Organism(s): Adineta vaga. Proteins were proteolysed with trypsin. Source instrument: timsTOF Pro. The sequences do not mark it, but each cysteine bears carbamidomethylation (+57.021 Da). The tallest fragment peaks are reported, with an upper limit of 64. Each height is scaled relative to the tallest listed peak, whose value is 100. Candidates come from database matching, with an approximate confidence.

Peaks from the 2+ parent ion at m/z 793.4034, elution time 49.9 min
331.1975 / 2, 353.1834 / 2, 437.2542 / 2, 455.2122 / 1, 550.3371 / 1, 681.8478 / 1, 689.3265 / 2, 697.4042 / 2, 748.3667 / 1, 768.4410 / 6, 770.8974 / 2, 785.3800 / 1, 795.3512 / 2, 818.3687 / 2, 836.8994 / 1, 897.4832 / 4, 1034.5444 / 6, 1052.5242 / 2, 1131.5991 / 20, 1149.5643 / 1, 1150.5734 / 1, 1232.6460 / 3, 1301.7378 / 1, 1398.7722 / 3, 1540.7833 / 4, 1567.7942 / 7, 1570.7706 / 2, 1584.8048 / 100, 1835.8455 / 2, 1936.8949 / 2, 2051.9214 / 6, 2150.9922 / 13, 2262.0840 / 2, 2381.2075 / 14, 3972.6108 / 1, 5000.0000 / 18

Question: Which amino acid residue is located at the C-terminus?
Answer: Arginine (R).

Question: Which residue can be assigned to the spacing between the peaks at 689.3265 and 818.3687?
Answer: Observed difference: 129.0422. Matching residue: glutamate (E). Residue mass: 129.0426.

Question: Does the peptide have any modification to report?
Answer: Yes. To be listed: cyclisation to pyroglutamate on the N-terminus.

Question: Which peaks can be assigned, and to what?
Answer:
1131.5991,y9
768.4410,y6
1034.5444,y8
897.4832,y7
1232.6460,y10
689.3265,b6
818.3687,b7
697.4042,y5
437.2542,y3
1150.5734,b10 isotope
550.3371,y4
455.2122,b4
1149.5643,b10

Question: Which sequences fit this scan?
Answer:
1. (-17.03)-QLETPHEAFLYVR	99%
Likely interfering peptide: IIVDTYGGWGAHGGGAFSGKDPSK/3 at m/z 793.06, with y3 331.1975, y19 1835.8455, y20 1936.8949, y21 2051.9214, y22 2150.9922